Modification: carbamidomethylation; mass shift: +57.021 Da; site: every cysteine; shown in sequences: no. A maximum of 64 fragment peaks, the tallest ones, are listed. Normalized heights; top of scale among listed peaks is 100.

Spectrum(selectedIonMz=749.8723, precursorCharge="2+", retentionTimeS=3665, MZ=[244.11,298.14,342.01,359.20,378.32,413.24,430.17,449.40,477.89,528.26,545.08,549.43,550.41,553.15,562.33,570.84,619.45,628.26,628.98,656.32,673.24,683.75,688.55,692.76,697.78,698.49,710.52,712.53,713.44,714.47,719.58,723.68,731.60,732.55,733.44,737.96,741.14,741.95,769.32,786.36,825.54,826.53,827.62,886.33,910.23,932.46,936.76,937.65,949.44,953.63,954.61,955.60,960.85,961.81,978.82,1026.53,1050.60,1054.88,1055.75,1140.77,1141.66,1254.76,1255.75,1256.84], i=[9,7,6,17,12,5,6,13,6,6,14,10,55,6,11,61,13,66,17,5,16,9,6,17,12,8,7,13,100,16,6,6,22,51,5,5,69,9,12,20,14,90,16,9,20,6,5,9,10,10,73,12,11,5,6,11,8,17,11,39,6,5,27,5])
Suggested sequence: NEDWQLYTAGK(+8)R(+10)
Est. probability: 0.99
Modified residues: a heavy SILAC label on K11 and a heavy SILAC label on R12; Theoretical neutral mass: 1497.7331 Da; Cleavages seen: 8 of 11; Species: Staphylococcus aureus; Residues the ladder does not order: N1-E2, G10-R12
Fragment ions:
m/z 244.11: b2
m/z 342.01: b3-NH3
m/z 359.20: b3
m/z 378.32: y3
m/z 449.40: y4
m/z 477.89: y8^2
m/z 528.26: b4-NH3
m/z 550.41: y5
m/z 570.84: y9^2
m/z 628.26: y10^2
m/z 656.32: b5-NH3
m/z 673.24: b5
m/z 713.44: y6
m/z 714.47: y6 13C
m/z 741.14: p-H2O^2
m/z 769.32: b6-NH3
m/z 786.36: b6
m/z 826.53: y7
m/z 827.62: y7 13C
m/z 932.46: b7-NH3
m/z 937.65: y8-NH3
m/z 949.44: b7
m/z 954.61: y8
m/z 955.60: y8 13C
m/z 1050.60: b8
m/z 1140.77: y9
m/z 1141.66: y9 13C
m/z 1255.75: y10
m/z 1256.84: y10 13C

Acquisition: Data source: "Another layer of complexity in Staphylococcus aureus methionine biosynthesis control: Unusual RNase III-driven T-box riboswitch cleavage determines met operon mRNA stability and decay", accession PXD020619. The origin of the sample is Staphylococcus aureus subsp. aureus str. Newman. Digested with trypsin. Acquired with CID fragmentation. Fragment tolerance: 0.5 m/z.